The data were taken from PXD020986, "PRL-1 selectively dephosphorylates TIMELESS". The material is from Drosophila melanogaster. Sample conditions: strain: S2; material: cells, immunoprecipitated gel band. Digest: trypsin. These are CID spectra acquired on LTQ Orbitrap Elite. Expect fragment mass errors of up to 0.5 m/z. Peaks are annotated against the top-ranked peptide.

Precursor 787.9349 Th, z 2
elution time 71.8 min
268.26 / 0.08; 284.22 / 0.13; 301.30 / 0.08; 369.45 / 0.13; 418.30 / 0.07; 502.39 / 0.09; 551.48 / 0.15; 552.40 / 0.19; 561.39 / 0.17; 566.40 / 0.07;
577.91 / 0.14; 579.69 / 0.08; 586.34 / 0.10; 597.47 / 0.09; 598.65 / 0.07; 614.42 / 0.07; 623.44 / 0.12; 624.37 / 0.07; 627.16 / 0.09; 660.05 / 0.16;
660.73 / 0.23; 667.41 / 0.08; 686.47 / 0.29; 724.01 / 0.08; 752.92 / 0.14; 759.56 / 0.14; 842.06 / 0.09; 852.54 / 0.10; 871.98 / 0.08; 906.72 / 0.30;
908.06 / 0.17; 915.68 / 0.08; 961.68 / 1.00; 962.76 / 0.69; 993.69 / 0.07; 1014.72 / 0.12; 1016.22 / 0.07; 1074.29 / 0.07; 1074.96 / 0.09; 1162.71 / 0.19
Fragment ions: 552.40 [y4], 623.44 [y5 +A], 961.68 [y8 +PQL], 1074.96 [y9 +L], 301.30 [b2 +WN], 614.42 [b5 +LSL], 284.22 [b2-NH3], 597.47 [b5-NH3], 586.34 [a5], 962.76 [y8 isotope]
Hits:
1) WNLSLPQLATLYR [90%]
Modifications: none
Matched intensity: 41%
Cleavages seen: 5 of 12
Measured neutral mass: 1573.855 Da